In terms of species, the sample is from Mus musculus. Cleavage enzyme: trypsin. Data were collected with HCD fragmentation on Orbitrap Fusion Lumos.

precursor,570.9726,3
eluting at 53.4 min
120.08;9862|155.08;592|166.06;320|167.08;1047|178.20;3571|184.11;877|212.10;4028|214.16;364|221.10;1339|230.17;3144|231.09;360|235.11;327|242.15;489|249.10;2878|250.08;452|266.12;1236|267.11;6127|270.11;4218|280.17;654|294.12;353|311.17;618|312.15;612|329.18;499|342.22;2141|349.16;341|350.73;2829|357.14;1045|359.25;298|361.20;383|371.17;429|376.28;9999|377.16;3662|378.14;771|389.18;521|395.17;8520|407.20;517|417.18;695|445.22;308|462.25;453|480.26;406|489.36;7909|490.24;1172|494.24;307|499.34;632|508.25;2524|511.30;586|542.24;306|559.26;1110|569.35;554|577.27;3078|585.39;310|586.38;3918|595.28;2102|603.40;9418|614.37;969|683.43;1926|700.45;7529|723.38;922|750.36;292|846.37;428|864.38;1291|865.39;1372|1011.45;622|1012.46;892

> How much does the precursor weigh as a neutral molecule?
The m/z less the proton mass (1.00728), all multiplied by 3, is 1709.896 Da.

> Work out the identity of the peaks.
120.08 (immonium F) | 155.08 (int(PG)) | 184.11 (int(PN-CO)) | 212.10 (int(PN)) | 214.16 (int(QI-CO)) | 230.17 (intact tag) | 242.15 (int(QI)) | 249.10 (b2-H2O) | 266.12 (int(HQ)) | 267.11 (b2) | 270.11 (int(PGD)) | 311.17 (int(QIS-H2O)) | 329.18 (int(QIS)) | 342.22 (y4-NH3(2+)) | 350.73 (y4(2+)) | 357.14 (int(SPGD)) | 359.25 (y1-NH3) | 376.28 (y1) | 377.16 (b3-H2O) | 378.14 (b3-NH3) | 395.17 (b3) | 417.18 (int(PGDF)) | 480.26 (a4) | 489.36 (y2) | 490.24 (b4-H2O) | 508.25 (b4) | 577.27 (b5-H2O) | 585.39 (y3-H2O) | 586.38 (y3-NH3) | 595.28 (b5) | 603.40 (y3) | 683.43 (y4-NH3) | 700.45 (y4) | 846.37 (b8-H2O) | 864.38 (b8) | 865.39 (b8 13C) | 1011.45 (b9)

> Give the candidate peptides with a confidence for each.
EHQISPGDFPNLK(tmt)
ID confidence: 0.99